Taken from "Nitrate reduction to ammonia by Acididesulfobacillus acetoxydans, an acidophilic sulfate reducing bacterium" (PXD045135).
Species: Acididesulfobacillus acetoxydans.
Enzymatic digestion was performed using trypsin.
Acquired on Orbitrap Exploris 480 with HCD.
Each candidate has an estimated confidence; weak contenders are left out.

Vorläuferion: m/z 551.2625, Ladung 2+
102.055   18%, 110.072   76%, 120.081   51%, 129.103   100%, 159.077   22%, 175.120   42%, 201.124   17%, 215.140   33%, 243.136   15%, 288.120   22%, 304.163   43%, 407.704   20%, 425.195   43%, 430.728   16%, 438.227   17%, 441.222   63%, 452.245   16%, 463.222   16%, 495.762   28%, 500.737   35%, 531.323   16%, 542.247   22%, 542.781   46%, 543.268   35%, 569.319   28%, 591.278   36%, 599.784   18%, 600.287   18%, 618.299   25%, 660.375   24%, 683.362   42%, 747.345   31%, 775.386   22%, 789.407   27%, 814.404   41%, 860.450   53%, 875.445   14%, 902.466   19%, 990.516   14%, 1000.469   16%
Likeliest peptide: TGEMNKHER
Est. probability: 0.99
Modified residues: none; Molecular formula: C43H72N16O16S; Calculated mass: 1100.5033 Da; Mass error: +6.5 ppm; Intensity explained: 39%; Bonds covered: 8 of 8; From protein: succinate dehydrogenase (DEACI_2531, A0A8S0WZ93); Taxon: Acididesulfobacillus acetoxydans; Precursor neutral mass: 1100.510 Da; Peptide ends: one end was not made by the enzyme; Order taken from the database: none
Fragment annotation:
102.055   18% = Imm-E, 110.072   76% = Imm-H, 120.081   51% = unassigned, 129.103   100% = unassigned, 159.077   22% = b2, 175.120   42% = y1, 201.124   17% = unassigned, 215.140   33% = unassigned, 243.136   15% = unassigned, 288.120   22% = b3, 304.163   43% = y2, 407.704   20% = y6^2, 425.195   43% = unassigned, 430.728   16% = unassigned, 438.227   17% = unassigned, 441.222   63% = y3, 452.245   16% = unassigned, 463.222   16% = y7-H2O^2, 495.762   28% = unassigned, 500.737   35% = y8^2, 531.323   16% = unassigned, 542.247   22% = unassigned, 542.781   46% = unassigned, 543.268   35% = unassigned, 569.319   28% = y4, 591.278   36% = unassigned, 599.784   18% = unassigned, 600.287   18% = unassigned, 618.299   25% = unassigned, 660.375   24% = unassigned, 683.362   42% = y5, 747.345   31% = unassigned, 775.386   22% = unassigned, 789.407   27% = unassigned, 814.404   41% = y6, 860.450   53% = unassigned, 875.445   14% = unassigned, 902.466   19% = unassigned, 990.516   14% = unassigned, 1000.469   16% = y8